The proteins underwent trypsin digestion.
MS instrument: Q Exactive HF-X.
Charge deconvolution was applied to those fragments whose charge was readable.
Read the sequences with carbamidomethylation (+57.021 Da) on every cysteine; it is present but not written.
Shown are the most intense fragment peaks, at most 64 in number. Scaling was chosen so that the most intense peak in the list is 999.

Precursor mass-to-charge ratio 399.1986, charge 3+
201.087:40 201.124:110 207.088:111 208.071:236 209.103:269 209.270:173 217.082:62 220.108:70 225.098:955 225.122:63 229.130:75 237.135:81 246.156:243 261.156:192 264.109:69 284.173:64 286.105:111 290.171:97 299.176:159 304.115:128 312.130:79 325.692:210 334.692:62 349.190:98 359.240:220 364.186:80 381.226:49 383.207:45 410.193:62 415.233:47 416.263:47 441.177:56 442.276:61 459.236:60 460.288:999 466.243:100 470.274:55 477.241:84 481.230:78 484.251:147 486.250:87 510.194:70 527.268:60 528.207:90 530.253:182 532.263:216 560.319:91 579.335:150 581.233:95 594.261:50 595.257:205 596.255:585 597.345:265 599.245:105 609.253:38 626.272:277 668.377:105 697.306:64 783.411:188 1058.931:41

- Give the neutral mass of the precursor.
  The m/z less the proton mass (1.00728), all multiplied by 3, is 1194.574 Da.

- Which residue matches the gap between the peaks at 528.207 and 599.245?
  Gap: 71.038 | Match: alanine (A) | Residue mass: 71.037

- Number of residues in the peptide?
  11 residues long.

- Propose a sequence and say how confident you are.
  * SHSTDAHTLAR [99%]

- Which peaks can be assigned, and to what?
  m/z 207.088: b2-18
m/z 209.103: int. AH
m/z 217.082: int. TD
m/z 225.098: b2
m/z 229.130: y2-17
m/z 246.156: y2
m/z 286.105: int. STD-18
m/z 290.171: y5-18^2
m/z 299.176: y5^2
m/z 304.115: int. STD
m/z 312.130: b3
m/z 325.692: y6-18^2
m/z 334.692: y6^2
m/z 359.240: y3
m/z 383.207: y7-18^2
m/z 442.276: y4-18
m/z 460.288: y4
m/z 477.241: y9-18^2
m/z 486.250: y9^2
m/z 510.194: b5-18
m/z 528.207: b5
m/z 579.335: y5-18
m/z 581.233: b6-18
m/z 597.345: y5
m/z 599.245: b6
m/z 668.377: y6
m/z 783.411: y7

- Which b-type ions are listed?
  b2, b3, b5 and b6.

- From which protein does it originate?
  Phycocyanobilin lyase CpcT (cpcT, B1XI94, Picosynechococcus sp.), residues 2 to 12.

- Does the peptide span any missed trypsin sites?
  None.